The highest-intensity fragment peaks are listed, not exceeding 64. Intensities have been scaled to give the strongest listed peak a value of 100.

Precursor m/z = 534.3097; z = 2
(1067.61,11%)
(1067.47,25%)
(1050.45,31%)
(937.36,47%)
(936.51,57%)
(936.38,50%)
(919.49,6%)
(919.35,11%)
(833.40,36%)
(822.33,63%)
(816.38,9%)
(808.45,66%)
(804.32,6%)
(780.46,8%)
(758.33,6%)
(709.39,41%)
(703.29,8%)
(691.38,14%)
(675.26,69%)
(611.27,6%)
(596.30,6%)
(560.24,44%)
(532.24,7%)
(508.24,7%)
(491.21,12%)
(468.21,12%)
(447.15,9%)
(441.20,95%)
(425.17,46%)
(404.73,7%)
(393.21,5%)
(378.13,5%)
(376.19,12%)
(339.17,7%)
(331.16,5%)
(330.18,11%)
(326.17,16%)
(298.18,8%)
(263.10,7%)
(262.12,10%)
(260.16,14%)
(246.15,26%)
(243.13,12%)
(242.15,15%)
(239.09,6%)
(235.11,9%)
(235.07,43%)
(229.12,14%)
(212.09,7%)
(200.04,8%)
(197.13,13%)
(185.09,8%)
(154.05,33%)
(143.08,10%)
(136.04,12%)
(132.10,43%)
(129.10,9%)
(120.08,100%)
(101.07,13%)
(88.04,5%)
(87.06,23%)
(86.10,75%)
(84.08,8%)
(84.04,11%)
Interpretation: [Gln->pyro-Glu]-QLNEKLVQL (99%)
Elemental formula: C48H82N12O15 | Theoretical neutral mass: 1066.6023 Da | Precursor mass error: +2.4 ppm | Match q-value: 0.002 | Protein match: GPN-loop GTPase 2 (GPN2, Q9H9Y4) | Position in protein: 220-228 | Observed mass: 1066.605 Da | Order not fixed by the main ion series: Q1-N3
Explained peaks:
(1067.61,11%) <parent>
(1067.47,25%) <unassigned>
(1050.45,31%) <unassigned>
(937.36,47%) <unassigned>
(936.51,57%) <b8>
(936.38,50%) <unassigned>
(919.49,6%) <b8-NH3>
(919.35,11%) <unassigned>
(833.40,36%) <unassigned>
(822.33,63%) <unassigned>
(816.38,9%) <unassigned>
(808.45,66%) <b7>
(804.32,6%) <unassigned>
(780.46,8%) <a7>
(758.33,6%) <unassigned>
(709.39,41%) <b6>
(703.29,8%) <unassigned>
(691.38,14%) <b6-H2O>
(675.26,69%) <unassigned>
(611.27,6%) <unassigned>
(596.30,6%) <b5>
(560.24,44%) <unassigned>
(532.24,7%) <unassigned>
(508.24,7%) <unassigned>
(491.21,12%) <unassigned>
(468.21,12%) <b4>
(447.15,9%) <unassigned>
(441.20,95%) <unassigned>
(425.17,46%) <unassigned>
(404.73,7%) <b7++>
(393.21,5%) <unassigned>
(378.13,5%) <unassigned>
(376.19,12%) <unassigned>
(339.17,7%) <b3>
(331.16,5%) <unassigned>
(330.18,11%) <unassigned>
(326.17,16%) <unassigned>
(298.18,8%) <unassigned>
(263.10,7%) <unassigned>
(262.12,10%) <unassigned>
(260.16,14%) <y2>
(246.15,26%) <unassigned>
(243.13,12%) <y2-NH3>
(242.15,15%) <y2-H2O>
(239.09,6%) <unassigned>
(235.11,9%) <unassigned>
(235.07,43%) <unassigned>
(229.12,14%) <unassigned>
(212.09,7%) <unassigned>
(200.04,8%) <unassigned>
(197.13,13%) <a2>
(185.09,8%) <unassigned>
(154.05,33%) <unassigned>
(143.08,10%) <unassigned>
(136.04,12%) <unassigned>
(132.10,43%) <y1>
(129.10,9%) <unassigned>
(120.08,100%) <unassigned>
(101.07,13%) <imm Q>
(88.04,5%) <unassigned>
(87.06,23%) <imm N>
(86.10,75%) <imm L/I>
(84.08,8%) <imm K-NH3>
(84.04,11%) <a1>

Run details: Organism(s): Homo sapiens. Sample conditions: run type: fraction series; strain: SK-N-MC expressing HLA-A*02:01; material: cells; health: Ewing sarcoma; treatment: untreated; extract: HLA class I peptides (bb7.2 immunoprecipitation); fraction: 1. These peptides were analyzed without prior protease digestion. MS/MS acquired on Orbitrap Fusion.